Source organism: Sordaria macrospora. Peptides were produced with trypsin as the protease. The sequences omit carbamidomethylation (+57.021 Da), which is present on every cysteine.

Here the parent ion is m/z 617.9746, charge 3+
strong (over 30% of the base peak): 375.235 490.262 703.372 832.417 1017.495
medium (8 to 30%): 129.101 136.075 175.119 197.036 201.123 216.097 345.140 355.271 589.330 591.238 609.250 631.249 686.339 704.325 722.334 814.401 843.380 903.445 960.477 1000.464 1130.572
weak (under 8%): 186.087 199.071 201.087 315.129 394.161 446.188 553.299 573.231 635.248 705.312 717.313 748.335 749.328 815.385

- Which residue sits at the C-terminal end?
  Arginine, symbol R.

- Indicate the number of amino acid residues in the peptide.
  Number of residues: 17.

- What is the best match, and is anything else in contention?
  SQETYLLGGAENVDSLR
Est. probability: 0.99
Other possibilities: none found

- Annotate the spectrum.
  y1 (175.119), y3 (375.235), y4 (490.262), y5 (589.330), y6 (703.372), y7 (832.417), y8 (903.445), y9 (960.477), y10 (1017.495), y11 (1130.572), b2 (216.097), b3 (345.140), b4 (446.188), b5 (609.250), b6 (722.334), y6-NH3 (686.339), y7-H2O (814.401), y7-NH3 (815.385), y10-NH3 (1000.464), b2-NH3 (199.071), b5-H2O (591.238), b6-H2O (704.325), b6-NH3 (705.312), internal GGA (186.087), internal AE (201.087), internal SL (201.123), internal AEN (315.129), internal ETY (394.161), Y immonium (136.075)

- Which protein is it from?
  Clustered mitochondria protein homolog (CLU1, A0A8S8ZTN5), residues 249 to 265.

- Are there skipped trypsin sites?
  None were missed.